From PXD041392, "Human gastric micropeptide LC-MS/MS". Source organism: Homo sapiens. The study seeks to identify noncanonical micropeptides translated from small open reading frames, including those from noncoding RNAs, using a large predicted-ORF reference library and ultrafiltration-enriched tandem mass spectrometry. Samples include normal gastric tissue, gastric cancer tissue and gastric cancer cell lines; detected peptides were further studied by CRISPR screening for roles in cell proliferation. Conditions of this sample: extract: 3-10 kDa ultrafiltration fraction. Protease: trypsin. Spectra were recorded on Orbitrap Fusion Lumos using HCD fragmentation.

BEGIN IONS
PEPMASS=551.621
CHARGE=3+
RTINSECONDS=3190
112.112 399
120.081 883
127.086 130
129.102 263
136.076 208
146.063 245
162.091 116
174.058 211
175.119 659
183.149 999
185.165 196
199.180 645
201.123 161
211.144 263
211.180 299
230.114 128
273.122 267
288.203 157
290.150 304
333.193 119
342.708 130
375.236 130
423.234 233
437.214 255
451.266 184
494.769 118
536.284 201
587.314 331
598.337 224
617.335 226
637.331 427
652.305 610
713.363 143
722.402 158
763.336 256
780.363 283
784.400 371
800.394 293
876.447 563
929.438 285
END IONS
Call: [Delta:H(2)C(2)]-VIKDFMIQGGDFTR
Probability correct: 0.30
Other contenders: nothing close
Observed mass: 1651.841 Da
Ions assigned: 120.081 imm(F); 175.119 y1; 211.180 a2; 423.234 y3; 652.305 y6; 763.336 y7-NH3; 780.363 y7